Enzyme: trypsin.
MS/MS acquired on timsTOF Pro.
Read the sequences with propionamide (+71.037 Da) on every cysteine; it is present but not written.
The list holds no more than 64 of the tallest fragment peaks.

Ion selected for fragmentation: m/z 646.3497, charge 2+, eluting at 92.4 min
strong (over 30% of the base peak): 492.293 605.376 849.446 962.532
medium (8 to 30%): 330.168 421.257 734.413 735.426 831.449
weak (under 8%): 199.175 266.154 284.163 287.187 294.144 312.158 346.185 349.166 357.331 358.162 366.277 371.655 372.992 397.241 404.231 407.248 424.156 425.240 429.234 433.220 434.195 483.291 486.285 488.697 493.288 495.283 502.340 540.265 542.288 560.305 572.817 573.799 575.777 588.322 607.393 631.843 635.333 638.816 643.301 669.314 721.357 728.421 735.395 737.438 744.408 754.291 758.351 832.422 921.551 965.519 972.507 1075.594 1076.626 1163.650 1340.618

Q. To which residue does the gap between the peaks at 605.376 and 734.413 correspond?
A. Taking the difference yields 129.037, in agreement with glutamate (E), residue mass 129.043.

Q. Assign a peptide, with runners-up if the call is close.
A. ESLLDELAFVR
Confidence: 0.99

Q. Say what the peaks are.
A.
y3 +FVR	421.257
y4 +A	492.293
y5 +L	605.376
y6 +E	734.413
y7 +D	849.446
y8 +L	962.532
b3 +ESL	330.168
y3-17	404.231
y7-18	831.449
y7-17	832.422
y10-18^2	572.817
b3-18	312.158
b4-18	425.240
b5-18	540.265
b6-18	669.314
internal-LDE	358.162
internal-SLLD	429.234